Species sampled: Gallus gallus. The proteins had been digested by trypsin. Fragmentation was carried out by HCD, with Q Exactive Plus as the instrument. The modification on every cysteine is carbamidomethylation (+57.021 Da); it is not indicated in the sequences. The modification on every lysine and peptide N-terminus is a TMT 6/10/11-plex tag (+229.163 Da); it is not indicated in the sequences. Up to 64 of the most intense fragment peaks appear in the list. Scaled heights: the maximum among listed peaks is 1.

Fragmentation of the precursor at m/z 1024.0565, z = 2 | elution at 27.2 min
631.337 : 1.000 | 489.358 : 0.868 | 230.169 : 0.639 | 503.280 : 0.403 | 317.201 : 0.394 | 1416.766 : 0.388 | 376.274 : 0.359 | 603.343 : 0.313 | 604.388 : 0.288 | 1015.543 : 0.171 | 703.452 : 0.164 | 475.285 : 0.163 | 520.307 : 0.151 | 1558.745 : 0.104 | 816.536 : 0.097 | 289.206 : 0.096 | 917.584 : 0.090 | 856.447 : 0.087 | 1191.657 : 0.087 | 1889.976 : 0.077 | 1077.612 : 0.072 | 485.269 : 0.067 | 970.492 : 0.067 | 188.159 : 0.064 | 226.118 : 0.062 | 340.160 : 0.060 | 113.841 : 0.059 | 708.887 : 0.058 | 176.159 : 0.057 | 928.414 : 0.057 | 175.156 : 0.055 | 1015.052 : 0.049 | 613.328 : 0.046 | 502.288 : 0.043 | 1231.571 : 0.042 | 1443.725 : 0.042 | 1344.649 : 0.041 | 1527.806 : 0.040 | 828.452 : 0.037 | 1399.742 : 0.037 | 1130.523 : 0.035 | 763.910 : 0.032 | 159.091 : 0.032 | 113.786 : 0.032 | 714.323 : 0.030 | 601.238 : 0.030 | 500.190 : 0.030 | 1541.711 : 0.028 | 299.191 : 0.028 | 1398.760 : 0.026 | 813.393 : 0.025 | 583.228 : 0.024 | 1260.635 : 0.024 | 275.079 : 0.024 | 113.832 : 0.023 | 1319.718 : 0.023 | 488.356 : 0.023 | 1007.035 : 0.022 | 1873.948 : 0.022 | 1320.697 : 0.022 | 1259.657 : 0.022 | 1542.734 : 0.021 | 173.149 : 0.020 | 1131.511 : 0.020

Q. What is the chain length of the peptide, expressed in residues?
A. 13 residues.

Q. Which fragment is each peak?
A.
376.27: y1 +K
489.36: y2 +L
604.39: y3 +D
703.45: y4 +V
816.54: y5 +L
917.58: y6 +T
1077.61: y7 +C
1191.66: y8 +N
1319.72: y9 +Q
1416.77: y10 +P
708.89: y10 2+
317.20: b1 +S
503.28: b2 +W
631.34: b3 +Q
856.45: b5 +PQ
970.49: b6 +N
1130.52: b7 +C
1231.57: b8 +T
1344.65: b9 +L
1443.73: b10 +V
1558.75: b11 +D
1398.76: y10-H2O
1399.74: y10-NH3
1527.81: y11-NH3
763.91: y11-H2O 2+
485.27: b2-H2O
613.33: b3-H2O
1541.71: b11-NH3
289.21: a1
475.29: a2
603.34: a3
828.45: a5
1015.05: precursor-H2O 2+
1015.54: precursor-NH3 2+
226.12: int(QP)
275.08: int(NC)
340.16: int(PQN)
500.19: int(PQNC)
601.24: int(PQNCT)
714.32: int(PQNCTL)
159.09: imm(W)
230.17: whole tag

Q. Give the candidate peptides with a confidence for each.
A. SWQPQNCTLVDLK - 99%

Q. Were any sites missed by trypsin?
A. It has none.

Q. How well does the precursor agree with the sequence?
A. Calculated m/z: 1024.0560; error: +0.5 ppm.

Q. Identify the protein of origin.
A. Multifunctional protein ADE2 (AIRC, P38024), residues 180 to 192 (shared; other genes: 2).

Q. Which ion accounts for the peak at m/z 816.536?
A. The ion at m/z 816.536 is y5, corresponding to the last 5 residues (LVDLK), charge 1+.